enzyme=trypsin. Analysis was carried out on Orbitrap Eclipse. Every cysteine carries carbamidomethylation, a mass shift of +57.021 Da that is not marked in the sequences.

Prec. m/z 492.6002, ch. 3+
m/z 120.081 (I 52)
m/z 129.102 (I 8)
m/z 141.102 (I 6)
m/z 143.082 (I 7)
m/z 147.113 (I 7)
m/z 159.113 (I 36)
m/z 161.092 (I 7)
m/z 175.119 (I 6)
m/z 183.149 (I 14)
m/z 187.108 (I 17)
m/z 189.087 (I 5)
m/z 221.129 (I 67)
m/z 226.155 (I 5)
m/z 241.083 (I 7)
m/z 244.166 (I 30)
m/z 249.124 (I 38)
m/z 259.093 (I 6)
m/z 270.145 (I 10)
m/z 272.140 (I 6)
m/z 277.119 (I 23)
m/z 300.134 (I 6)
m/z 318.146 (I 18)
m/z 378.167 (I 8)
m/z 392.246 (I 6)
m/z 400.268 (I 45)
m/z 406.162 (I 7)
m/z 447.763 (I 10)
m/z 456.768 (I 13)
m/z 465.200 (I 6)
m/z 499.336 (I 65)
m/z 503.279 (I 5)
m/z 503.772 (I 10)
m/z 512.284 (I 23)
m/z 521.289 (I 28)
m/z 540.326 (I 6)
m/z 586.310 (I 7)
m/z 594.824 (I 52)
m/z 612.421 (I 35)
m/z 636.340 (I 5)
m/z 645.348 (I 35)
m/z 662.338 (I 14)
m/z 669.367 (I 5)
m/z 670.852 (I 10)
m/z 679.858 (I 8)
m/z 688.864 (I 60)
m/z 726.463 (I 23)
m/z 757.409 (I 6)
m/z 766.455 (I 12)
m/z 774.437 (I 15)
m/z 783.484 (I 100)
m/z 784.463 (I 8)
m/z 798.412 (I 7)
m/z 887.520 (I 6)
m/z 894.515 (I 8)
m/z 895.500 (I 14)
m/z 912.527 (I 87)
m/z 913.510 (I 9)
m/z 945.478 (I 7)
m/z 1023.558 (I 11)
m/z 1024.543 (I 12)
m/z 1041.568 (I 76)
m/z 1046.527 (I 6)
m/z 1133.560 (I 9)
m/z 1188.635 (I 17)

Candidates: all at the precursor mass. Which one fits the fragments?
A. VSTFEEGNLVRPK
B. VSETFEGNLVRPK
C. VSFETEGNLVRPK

Choice A, VSTFEEGNLVRPK.

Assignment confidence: 99%
What each peak is: 120.081 imm. F, 129.102 y_1-H2O, 147.113 y_1, 159.113 a_2, 161.092 int(ST-CO), 187.108 b_2, 189.087 int(ST), 221.129 int(TF-CO), 226.155 y_2-H2O, 241.083 int(EE-H2O), 244.166 y_2, 249.124 int(TF), 259.093 int(EE), 270.145 b_3-H2O, 277.119 int(FE), 378.167 int(TFE), 392.246 y_7²⁺, 400.268 y_3, 406.162 int(FEE), 447.763 y_8-H2O²⁺, 456.768 y_8²⁺, 465.200 int(STFE), 499.336 y_4, 512.284 y_9-H2O²⁺, 521.289 y_9²⁺, 586.310 y_10-NH3²⁺, 594.824 y_10²⁺, 612.421 y_5, 636.340 y_11-H2O²⁺, 645.348 y_11²⁺, 679.858 y_12-H2O²⁺, 688.864 y_12²⁺, 726.463 y_6, 766.455 y_7-NH3, 783.484 y_7, 894.515 y_8-H2O, 895.500 y_8-NH3, 912.527 y_8, 1023.558 y_9-H2O, 1024.543 y_9-NH3, 1041.568 y_9, 1188.635 y_10